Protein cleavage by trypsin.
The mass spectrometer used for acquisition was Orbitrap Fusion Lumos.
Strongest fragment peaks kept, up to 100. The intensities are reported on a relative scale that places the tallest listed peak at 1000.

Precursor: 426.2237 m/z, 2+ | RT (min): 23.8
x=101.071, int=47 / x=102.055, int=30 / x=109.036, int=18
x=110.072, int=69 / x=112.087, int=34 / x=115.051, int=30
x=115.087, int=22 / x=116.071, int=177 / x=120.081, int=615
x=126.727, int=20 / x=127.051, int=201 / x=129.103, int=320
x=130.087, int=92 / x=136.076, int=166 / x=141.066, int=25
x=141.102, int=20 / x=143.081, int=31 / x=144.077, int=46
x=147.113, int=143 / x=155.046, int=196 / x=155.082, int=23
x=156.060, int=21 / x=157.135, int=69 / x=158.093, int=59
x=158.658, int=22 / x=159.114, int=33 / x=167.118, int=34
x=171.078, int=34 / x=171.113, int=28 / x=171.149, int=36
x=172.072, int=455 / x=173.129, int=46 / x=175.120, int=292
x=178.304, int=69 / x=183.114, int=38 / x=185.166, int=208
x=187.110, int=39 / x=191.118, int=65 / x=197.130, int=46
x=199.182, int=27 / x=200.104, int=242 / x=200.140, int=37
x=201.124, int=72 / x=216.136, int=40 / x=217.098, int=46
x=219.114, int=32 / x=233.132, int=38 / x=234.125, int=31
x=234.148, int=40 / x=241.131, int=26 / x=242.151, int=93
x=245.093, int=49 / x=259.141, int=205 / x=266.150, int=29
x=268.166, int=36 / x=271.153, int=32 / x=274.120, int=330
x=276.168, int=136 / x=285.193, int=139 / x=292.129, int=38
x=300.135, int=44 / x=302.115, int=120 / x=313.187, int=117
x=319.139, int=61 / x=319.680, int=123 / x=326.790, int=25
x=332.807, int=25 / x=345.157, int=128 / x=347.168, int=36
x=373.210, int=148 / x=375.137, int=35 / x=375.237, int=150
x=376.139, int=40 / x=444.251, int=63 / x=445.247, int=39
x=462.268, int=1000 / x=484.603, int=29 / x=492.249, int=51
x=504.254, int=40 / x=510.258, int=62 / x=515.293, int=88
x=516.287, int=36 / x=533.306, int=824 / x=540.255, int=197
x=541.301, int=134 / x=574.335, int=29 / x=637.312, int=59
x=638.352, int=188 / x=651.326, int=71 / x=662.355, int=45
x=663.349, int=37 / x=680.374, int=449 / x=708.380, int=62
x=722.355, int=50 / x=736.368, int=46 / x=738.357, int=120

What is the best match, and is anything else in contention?
GNFASVTR (confident)

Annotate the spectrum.
y1 +R (175.120) | y2 +T (276.168) | y3 +V (375.237) | y4 +S (462.268) | y5 +A (533.306) | y6 +F (680.374) | b2 +GN (172.072) | b3 +F (319.139) | y1-17 (158.093) | y2-17 (259.141) | y5-18 (515.293) | y6-17 (663.349) | b2-17 (155.046) | b3-17 (302.115) | a2 (144.077) | SV-28 internal (159.114) | VT-28 internal (173.129) | VT-18 internal (183.114) | SV internal (187.110) | FA-28 internal (191.118) | VT internal (201.124) | FA internal (219.114) | immonium R-17 (112.087) | immonium F (120.081)

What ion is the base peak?
That peak, m/z 462.268, is y4: the last 4 residues (SVTR), charge 1+.